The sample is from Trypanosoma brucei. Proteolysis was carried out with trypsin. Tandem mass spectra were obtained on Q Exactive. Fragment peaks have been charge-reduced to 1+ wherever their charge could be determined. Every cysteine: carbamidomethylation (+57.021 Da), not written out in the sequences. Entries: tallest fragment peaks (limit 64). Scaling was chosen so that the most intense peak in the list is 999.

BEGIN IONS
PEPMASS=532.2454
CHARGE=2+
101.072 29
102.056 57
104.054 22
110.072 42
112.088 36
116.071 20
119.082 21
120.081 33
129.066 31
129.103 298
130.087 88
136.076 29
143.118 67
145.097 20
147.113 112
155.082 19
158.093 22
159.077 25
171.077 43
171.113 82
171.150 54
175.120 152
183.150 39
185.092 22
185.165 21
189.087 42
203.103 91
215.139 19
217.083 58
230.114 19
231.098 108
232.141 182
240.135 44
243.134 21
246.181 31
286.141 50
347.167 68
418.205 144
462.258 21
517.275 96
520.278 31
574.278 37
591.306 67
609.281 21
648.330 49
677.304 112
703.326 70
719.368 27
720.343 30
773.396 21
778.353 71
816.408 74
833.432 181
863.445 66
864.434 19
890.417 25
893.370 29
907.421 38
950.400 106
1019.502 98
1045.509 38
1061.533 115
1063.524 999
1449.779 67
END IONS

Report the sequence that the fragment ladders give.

Precursor m/z = 532.2454, charge = 2+, neutral mass = 1062.476 Da.

y series | from C-terminus | start H2O + H+ (19.018):
y1 175.120: +156.102 = R
y2 232.141: +57.021 = G
y3 347.167: +115.026 = perhaps D
y4 418.205: +71.038 = A
y5 517.275: +99.070 = V
y6 677.304: +160.029 = C(+57.02)
y7 778.353: +101.049 = T
y8 893.370: +115.017 = D
y9 950.400: +57.030 = G
Beyond the last y ion, up to the whole peptide (MH+): 113.08 = L/I

Beginning at a proton (1.007), read the b ions from the N-terminus:
b2 171.113: +170.106 = perhaps A + V, or G + L/I (order unknown)
b3 286.141: +115.028 = D

The steps fix LGDTCVA(115.026 Da)GR, where a mass stands for residues that they leave open. L is written for L/I.

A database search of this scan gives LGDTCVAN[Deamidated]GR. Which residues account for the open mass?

Gap 115.026 -> N[Deamidated] (115.027)
Total: 1062.476 Da calculated, 1062.476 Da from the precursor.

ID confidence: 0.99
Explained peaks:
112.088 imm. R-NH3
143.118 a2
158.093 y1-NH3
171.113 b2
175.120 y1
232.141 y2
286.141 b3
347.167 y3
418.205 y4
517.275 y5
677.304 y6
778.353 y7
893.370 y8
950.400 y9